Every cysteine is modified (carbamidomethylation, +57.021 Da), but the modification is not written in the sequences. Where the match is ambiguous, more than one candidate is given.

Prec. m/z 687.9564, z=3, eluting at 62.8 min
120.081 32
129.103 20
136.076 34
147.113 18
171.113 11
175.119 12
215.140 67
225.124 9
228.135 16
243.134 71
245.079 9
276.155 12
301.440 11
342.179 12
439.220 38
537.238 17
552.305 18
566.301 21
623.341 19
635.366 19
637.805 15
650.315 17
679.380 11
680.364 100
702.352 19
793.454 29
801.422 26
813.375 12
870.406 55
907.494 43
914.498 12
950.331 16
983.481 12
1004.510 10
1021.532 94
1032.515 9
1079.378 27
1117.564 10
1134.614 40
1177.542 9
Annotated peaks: 147.113 = y1 +K; 537.238 = y4 +CET; 650.315 = y5 +L; 813.375 = y6 +Y; 870.406 = y7 +G; 983.481 = y8 +L; 950.331 = b8; 1079.378 = b9 +E; 129.103 = y1-H2O; 120.081 = immonium F; 136.076 = immonium Y
Sequence: SSHSCFEDELGYLCETK (prob. 90%)
Formula: C86H128N22O33S2
Mass error: +0.9 ppm
Matched intensity: 25%
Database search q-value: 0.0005
Source protein: Cytokine receptor family member b13 (ifngr1l, D2JGP1)
Position in protein: 180-196
Observed mass: 2060.847 Da
Order not fixed by the main ion series: S1-D8, C14-T16
Likely also present: ELINNLGAIYEK, charge 2, m/z 688.87; its peaks: 243.134 = b2; 276.155 = y2; 439.220 = y3; 552.305 = y4; 623.341 = y5; 680.364 = y6; 907.494 = y8; 1021.532 = y9; 1134.614 = y10

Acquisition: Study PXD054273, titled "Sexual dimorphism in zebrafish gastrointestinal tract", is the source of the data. The sample was prepared from Danio rerio. Conditions of this sample: material: gastrointestinal tract. Digestion enzyme: trypsin. The peptide ions were fragmented by HCD; the mass spectrometer was Q Exactive HF.